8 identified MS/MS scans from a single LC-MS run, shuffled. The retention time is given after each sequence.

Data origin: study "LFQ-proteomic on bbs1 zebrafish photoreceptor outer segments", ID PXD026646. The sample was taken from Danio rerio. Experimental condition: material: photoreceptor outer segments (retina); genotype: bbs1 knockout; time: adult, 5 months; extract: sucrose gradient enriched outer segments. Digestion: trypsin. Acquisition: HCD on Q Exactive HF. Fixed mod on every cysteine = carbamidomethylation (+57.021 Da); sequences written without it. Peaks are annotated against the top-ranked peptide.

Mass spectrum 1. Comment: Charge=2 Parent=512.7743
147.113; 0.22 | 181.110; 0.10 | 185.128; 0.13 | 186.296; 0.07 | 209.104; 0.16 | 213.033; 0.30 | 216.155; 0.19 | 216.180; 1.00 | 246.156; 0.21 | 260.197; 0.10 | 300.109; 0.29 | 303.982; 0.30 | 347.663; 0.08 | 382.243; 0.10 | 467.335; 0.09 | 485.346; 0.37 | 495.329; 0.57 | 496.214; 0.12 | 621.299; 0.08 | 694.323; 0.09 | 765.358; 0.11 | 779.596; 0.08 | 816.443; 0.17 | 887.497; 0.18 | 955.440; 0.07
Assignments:
m/z 147.113: y1
m/z 260.197: y2
m/z 816.443: y7
m/z 887.497: y8
m/z 209.104: b2
m/z 694.323: b6
m/z 347.663: b6 2+
m/z 765.358: b7
m/z 181.110: a2
Peptide call: HADIEQALK
Match probability: 99%
tR = 30.7 min

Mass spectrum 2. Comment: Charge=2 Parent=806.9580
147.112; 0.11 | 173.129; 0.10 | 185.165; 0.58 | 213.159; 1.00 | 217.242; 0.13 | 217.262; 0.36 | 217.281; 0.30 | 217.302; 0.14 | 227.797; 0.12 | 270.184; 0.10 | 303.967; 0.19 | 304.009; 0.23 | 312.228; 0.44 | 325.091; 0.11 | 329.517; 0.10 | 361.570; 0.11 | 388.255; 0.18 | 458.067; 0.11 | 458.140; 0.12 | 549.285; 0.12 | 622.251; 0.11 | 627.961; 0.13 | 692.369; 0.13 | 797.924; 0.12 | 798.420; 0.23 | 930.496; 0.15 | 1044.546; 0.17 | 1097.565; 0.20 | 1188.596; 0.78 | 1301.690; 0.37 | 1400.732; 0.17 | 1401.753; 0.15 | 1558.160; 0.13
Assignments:
m/z 147.112: y1
m/z 388.255: y3
m/z 930.496: y7
m/z 1044.546: y8
m/z 1188.596: y10
m/z 1301.690: y11
m/z 213.159: b2
m/z 312.228: b3
m/z 692.369: y12-NH3 2+
m/z 185.165: a2
Peptide call: VIVLGSNWQEVLQK
Match probability: 99%
tR = 91.6 min

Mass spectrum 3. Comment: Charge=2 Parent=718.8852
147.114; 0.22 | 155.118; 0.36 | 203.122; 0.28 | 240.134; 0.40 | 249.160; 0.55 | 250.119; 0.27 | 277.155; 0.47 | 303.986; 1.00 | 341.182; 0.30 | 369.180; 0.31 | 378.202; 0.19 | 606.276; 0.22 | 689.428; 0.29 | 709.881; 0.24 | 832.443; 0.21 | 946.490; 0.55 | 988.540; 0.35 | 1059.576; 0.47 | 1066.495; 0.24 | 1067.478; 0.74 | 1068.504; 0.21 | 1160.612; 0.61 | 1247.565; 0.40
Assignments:
m/z 147.114: y1
m/z 606.276: y5
m/z 832.443: y7
m/z 946.490: y8
m/z 1059.576: y9
m/z 1160.612: y10
m/z 277.155: b2
m/z 378.202: b3
m/z 249.160: a2
m/z 709.881: parent-H2O 2+
Peptide call: IYTLNLLDSEQK
Match probability: 99%
tR = 78.6 min

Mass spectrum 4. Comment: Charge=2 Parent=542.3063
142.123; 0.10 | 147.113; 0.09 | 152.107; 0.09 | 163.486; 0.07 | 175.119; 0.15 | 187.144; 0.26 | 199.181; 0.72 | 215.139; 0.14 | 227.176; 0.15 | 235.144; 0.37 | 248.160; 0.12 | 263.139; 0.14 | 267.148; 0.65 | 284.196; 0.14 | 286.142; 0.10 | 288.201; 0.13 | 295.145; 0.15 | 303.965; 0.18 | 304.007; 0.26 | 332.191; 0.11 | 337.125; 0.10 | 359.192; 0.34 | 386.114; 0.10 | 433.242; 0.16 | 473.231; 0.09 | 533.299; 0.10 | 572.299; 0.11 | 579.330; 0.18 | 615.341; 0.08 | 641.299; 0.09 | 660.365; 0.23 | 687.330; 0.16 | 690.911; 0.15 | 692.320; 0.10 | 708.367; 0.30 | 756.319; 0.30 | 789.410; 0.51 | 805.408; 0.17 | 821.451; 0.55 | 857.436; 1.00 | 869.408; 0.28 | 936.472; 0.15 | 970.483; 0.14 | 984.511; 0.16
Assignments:
m/z 147.113: y1
m/z 359.192: y3
m/z 473.231: y4
m/z 572.299: y5
m/z 687.330: y6
m/z 857.436: y8
m/z 227.176: b2
m/z 284.196: b3
m/z 199.181: a2
m/z 533.299: parent-H2O 2+
m/z 286.142: int. GID
Peptide call: IIGIDVNPDK
Match probability: 99%
Further peaks fit a co-eluting peptide: FFENLTGAGK, 2+, precursor 542.28. Ions: b2 295.145, y4 332.191, y5 433.242, y7 660.365, y8 789.410, y9 936.472
tR = 57.7 min

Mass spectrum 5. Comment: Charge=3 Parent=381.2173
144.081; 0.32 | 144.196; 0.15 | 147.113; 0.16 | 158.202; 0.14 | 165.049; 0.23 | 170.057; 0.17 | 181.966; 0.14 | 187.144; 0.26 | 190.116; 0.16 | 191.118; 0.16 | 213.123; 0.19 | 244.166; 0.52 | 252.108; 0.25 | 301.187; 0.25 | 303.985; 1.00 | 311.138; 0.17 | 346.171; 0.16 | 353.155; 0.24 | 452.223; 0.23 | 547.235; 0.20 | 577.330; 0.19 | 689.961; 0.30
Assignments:
m/z 147.113: y1
m/z 244.166: y2
m/z 577.330: y5
m/z 252.108: b2
m/z 353.155: b3
m/z 452.223: b4
Peptide call: HNTVLVSFPK
Match probability: 99%
tR = 54.3 min

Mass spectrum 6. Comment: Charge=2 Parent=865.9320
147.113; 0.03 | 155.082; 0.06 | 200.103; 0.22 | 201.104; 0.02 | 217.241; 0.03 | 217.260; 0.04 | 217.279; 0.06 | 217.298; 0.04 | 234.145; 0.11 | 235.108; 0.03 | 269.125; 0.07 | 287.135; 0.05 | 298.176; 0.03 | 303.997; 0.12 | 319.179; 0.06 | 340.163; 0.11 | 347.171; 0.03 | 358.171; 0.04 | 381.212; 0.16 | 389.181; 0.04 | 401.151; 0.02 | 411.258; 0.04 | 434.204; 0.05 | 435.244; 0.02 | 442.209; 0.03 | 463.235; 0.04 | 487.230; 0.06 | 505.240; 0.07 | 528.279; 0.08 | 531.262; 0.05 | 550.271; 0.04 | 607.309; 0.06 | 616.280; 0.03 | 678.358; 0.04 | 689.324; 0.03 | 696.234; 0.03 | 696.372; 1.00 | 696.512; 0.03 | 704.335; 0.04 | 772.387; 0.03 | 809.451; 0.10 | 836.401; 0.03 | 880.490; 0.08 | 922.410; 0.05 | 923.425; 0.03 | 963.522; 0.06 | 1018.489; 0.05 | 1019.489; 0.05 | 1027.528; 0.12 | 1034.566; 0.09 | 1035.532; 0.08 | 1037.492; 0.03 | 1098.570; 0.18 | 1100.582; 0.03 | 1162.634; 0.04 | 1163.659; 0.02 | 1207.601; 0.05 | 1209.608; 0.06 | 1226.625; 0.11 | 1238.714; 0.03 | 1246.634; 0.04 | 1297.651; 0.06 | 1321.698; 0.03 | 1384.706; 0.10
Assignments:
m/z 147.113: y1
m/z 234.145: y2
m/z 381.212: y3
m/z 528.279: y4
m/z 696.372: y6
m/z 809.451: y7
m/z 880.490: y8
m/z 1027.528: y9
m/z 1098.570: y10
m/z 1226.625: y11
m/z 1297.651: y12
m/z 1384.706: y13
m/z 200.103: b3
m/z 347.171: b4
m/z 434.204: b5
m/z 505.240: b6
m/z 704.335: b8
m/z 922.410: b10
m/z 678.358: y6-H2O
m/z 1034.566: y10-CH4SO
m/z 1209.608: y11-NH3
m/z 487.230: b6-H2O
m/z 616.280: b7-NH3
m/z 319.179: a4
m/z 235.108: int. FS
m/z 269.125: int. SAQ-H2O
m/z 287.135: int. SAQ
m/z 358.171: int. SAQA
m/z 463.235: int. PAFF
Peptide call: GAAFSAQAM[+15.9949]AIPAFFSK
Match probability: 99%
tR = 90.1 min

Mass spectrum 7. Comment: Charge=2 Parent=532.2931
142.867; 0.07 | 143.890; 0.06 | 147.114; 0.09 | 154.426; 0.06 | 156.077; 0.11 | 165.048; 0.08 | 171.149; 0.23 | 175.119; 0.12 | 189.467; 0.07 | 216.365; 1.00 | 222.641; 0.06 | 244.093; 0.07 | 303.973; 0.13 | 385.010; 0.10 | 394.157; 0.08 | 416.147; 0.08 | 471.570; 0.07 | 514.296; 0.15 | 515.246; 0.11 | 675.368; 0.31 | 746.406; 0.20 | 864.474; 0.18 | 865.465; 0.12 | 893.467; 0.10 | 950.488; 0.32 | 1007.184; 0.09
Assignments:
m/z 147.114: y1
m/z 675.368: y6
m/z 746.406: y7
m/z 893.467: y8
m/z 950.488: y9
Peptide call: IGFASEQLAK
Match probability: 99%
tR = 50.0 min

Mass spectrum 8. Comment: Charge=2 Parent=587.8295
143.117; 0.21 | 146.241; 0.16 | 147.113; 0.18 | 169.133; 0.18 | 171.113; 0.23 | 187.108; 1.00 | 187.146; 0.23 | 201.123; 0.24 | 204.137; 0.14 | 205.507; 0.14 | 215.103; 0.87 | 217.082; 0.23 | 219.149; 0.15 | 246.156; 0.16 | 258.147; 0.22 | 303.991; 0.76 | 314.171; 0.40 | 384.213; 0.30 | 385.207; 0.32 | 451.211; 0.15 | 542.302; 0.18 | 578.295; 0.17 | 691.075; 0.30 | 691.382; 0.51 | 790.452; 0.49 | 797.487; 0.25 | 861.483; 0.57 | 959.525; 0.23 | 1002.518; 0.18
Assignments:
m/z 147.113: y1
m/z 578.295: y5
m/z 691.382: y6
m/z 790.452: y7
m/z 861.483: y8
m/z 215.103: b2
m/z 314.171: b3
m/z 385.207: b4
m/z 797.487: y8-CH4SO
m/z 187.108: a2
m/z 143.117: int. VA-CO
m/z 171.113: int. VA
Peptide call: DVVAVIM[+15.9949]AVNK
Match probability: 99%
tR = 69.5 min